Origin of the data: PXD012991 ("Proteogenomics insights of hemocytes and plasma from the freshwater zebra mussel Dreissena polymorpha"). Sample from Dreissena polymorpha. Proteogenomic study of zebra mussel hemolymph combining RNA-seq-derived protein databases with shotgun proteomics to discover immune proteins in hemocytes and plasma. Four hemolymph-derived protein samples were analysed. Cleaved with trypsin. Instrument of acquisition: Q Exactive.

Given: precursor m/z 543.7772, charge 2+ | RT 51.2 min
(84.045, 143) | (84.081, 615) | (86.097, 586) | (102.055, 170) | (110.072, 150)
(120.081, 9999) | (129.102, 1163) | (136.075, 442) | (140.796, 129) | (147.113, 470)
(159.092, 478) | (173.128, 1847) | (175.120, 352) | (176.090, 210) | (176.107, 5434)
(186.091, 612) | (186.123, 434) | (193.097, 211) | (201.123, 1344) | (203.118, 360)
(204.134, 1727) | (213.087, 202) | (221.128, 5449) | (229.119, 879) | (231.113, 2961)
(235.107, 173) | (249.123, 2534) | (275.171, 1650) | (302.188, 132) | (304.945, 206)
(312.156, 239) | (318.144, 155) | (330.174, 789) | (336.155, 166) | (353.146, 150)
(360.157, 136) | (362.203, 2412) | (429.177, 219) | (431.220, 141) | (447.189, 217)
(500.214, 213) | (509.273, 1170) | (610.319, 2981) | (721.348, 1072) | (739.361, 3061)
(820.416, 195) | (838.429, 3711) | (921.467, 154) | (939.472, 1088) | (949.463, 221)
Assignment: FTVETFSAGK (very high, 99%)
PTMs: none
Elemental formula: C50H75N11O16
Calculated monoisotopic mass: 1085.5393 Da
Bonds covered: 9 of 9
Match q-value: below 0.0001
Protein match: Uncharacterized protein (DPMN_118122, A0A9D4JN80)
Organism: Dreissena polymorpha
Residues whose order the peaks leave open: none
Labelled peaks:
| m/z | ion |
|---|---|
| 120.081 | imm. F |
| 221.128 | a2 |
| 838.429 | y8 |
| 739.361 | y7 |
| 610.319 | y6 |
| 231.113 | b2-H2O |
| 249.123 | b2 |
| 362.203 | y4 |
| 173.128 | internal-TV-CO |
| 204.134 | y2 |
| 275.171 | y3 |
| 201.123 | internal-TV |
| 509.273 | y5 |
| 129.102 | y1-H2O |
| 939.472 | y9 |
| 721.348 | y7-H2O |
| 229.119 | internal-VE |
| 84.081 | imm. K-NH3 |
| 147.113 | y1 |
| 186.123 | y2-H2O |
| 820.416 | y8-H2O |
| 235.107 | internal-FS |
| 102.055 | imm. E |
| 336.155 | internal-TFS |
| 318.144 | internal-TFS-H2O |
| 921.467 | y9-H2O |
| 84.045 | imm. E-H2O |